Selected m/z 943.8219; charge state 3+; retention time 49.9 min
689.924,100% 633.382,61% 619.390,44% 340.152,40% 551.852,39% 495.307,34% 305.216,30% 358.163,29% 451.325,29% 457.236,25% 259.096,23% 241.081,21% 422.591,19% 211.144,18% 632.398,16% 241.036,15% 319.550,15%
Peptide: [TMTpro]-HK[TMTpro]DLYLPLSLDDSDSLGDSM (tentative, 60%)
Marked peaks: b6²⁺ = 689.92, b5²⁺ = 633.38, b4²⁺ = 551.85, b3²⁺ = 495.31, intact tag = 305.22, internal LP = 211.14

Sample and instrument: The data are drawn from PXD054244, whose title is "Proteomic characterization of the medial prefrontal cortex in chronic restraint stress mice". Organism: Mus musculus. Sample details: material: medial prefrontal cortex. Enzymatic digestion was performed using trypsin. Source instrument: Orbitrap Fusion Lumos.